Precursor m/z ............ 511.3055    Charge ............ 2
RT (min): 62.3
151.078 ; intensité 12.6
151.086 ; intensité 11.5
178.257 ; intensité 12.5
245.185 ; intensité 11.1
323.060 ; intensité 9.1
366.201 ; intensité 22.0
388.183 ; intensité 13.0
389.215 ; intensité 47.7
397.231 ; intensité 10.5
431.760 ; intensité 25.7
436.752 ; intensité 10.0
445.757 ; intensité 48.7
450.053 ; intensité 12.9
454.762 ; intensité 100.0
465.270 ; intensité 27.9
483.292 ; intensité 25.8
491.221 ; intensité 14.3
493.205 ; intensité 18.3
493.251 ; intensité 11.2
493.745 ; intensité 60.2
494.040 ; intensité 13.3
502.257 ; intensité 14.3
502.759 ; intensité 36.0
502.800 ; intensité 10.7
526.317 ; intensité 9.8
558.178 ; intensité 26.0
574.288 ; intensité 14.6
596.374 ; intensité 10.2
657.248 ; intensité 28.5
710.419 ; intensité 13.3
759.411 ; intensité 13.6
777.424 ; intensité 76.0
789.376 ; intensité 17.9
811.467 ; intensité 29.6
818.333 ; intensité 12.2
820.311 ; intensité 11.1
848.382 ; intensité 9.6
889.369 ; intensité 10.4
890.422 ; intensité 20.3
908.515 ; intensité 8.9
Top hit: LPTNLTHIL
Conf.: 98%
Modified residues: none
Chemical formula: C47H80N12O13
Precursor error: -0.3 ppm
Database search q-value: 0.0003
From protein: Platelet glycoprotein V (GP5, P40197)
Residues: 48-56
Organism: Homo sapiens
Measured neutral mass: 1020.596 Da
Order not shown by the fragments: T6-H7
Fragment matches:
151.078 ; intensité 12.6 <none>
151.086 ; intensité 11.5 <none>
178.257 ; intensité 12.5 <none>
245.185 ; intensité 11.1 <y2>
323.060 ; intensité 9.1 <none>
366.201 ; intensité 22.0 <none>
388.183 ; intensité 13.0 <none>
389.215 ; intensité 47.7 <b7^2+>
397.231 ; intensité 10.5 <y7-18^2+>
431.760 ; intensité 25.7 <none>
436.752 ; intensité 10.0 <b8-18^2+>
445.757 ; intensité 48.7 <b8^2+>
450.053 ; intensité 12.9 <none>
454.762 ; intensité 100.0 <y8^2+>
465.270 ; intensité 27.9 <none>
483.292 ; intensité 25.8 <y4>
491.221 ; intensité 14.3 <none>
493.205 ; intensité 18.3 <none>
493.251 ; intensité 11.2 <none>
493.745 ; intensité 60.2 <none>
494.040 ; intensité 13.3 <none>
502.257 ; intensité 14.3 <none>
502.759 ; intensité 36.0 <none>
502.800 ; intensité 10.7 <none>
526.317 ; intensité 9.8 <none>
558.178 ; intensité 26.0 <none>
574.288 ; intensité 14.6 <none>
596.374 ; intensité 10.2 <y5>
657.248 ; intensité 28.5 <none>
710.419 ; intensité 13.3 <y6>
759.411 ; intensité 13.6 <b7-18>
777.424 ; intensité 76.0 <b7>
789.376 ; intensité 17.9 <none>
811.467 ; intensité 29.6 <y7>
818.333 ; intensité 12.2 <none>
820.311 ; intensité 11.1 <none>
848.382 ; intensité 9.6 <none>
889.369 ; intensité 10.4 <none>
890.422 ; intensité 20.3 <none>
908.515 ; intensité 8.9 <y8>

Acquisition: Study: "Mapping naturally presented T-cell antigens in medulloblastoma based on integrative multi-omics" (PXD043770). The sample was sourced from Homo sapiens. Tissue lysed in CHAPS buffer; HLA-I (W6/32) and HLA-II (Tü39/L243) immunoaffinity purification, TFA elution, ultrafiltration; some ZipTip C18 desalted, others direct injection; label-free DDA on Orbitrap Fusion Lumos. The peptides went into the measurement without being digested by a protease. The mass spectrometer used was Orbitrap Fusion Lumos, with CID as the fragmentation method.